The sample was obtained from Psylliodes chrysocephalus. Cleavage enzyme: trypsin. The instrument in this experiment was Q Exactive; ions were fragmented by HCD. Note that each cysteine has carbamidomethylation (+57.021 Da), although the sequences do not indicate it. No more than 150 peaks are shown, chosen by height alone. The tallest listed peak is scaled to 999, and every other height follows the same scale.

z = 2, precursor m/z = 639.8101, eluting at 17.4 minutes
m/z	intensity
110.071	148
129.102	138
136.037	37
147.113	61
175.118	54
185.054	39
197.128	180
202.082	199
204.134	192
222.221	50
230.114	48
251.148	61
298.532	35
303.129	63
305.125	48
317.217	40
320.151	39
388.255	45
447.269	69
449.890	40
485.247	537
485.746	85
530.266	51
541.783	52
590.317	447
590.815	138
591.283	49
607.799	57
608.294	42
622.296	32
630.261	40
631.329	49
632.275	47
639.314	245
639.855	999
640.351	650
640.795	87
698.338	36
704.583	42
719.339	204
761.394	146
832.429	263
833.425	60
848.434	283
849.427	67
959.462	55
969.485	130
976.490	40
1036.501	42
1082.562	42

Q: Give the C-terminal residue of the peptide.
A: K, lysine.

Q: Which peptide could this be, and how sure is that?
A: SNTQSGGMQALGK (99%)

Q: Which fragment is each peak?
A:
* 147.113 = y(1)
* 204.134 = y(2)
* 317.217 = y(3)
* 388.255 = y(4)
* 761.394 = y(8)
* 848.434 = y(9)
* 976.490 = y(10)
* 202.082 = b(2)
* 303.129 = b(3)
* 129.102 = y(1)-H2O
* 959.462 = y(10)-NH3
* 530.266 = y(11)-H2O^2+
* 185.054 = b(2)-NH3

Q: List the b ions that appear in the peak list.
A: b2 and b3.

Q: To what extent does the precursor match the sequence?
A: The theoretical m/z is 639.8090, which gives an error of +1.8 ppm.

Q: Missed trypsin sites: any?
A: Zero missed sites.

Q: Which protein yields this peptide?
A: Eukaryotic translation initiation factor 3 subunit D (PSYICH_LOCUS6663, A0A9P0CMT1), residues 122 to 134.